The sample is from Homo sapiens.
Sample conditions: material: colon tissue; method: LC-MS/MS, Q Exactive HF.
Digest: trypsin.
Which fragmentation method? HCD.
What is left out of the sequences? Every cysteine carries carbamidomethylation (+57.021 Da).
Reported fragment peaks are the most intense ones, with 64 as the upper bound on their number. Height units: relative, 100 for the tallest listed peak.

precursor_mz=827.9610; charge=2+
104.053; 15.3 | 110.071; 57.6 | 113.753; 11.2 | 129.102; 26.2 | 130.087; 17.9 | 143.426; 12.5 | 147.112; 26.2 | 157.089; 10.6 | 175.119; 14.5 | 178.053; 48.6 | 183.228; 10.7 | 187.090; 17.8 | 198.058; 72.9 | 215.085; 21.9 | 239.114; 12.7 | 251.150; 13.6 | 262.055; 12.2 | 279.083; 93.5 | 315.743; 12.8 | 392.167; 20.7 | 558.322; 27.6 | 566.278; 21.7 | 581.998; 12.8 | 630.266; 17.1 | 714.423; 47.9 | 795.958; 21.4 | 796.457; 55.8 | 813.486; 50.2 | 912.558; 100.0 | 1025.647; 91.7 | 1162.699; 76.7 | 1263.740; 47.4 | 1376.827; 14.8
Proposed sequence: MM[Oxidation]LTHLVVRPGLGSK
P(correct): 75%
Lower-ranked matches: M[Oxidation]MLTHLVVRPGLGSK (25%)
Positional isomers that this scan does not fully resolve.
Measured neutral mass: 1653.907 Da
Fragment matches for the first candidate: y1 147.112 | y6 558.322 | y7 714.423 | y8 813.486 | y9 912.558 | y10 1025.647 | y11 1162.699 | y12 1263.740 | y13 1376.827 | b2 279.083 | b3 392.167 | b5 630.266 | y1-H2O 129.102 | y1-NH3 130.087 | y8-NH3 796.457 | b2-CH4SO 215.085 | parent-CH4SO 2+ 795.958 | internal TH 239.114 | internal HL 251.150 | imm(M) 104.053 | imm(H) 110.071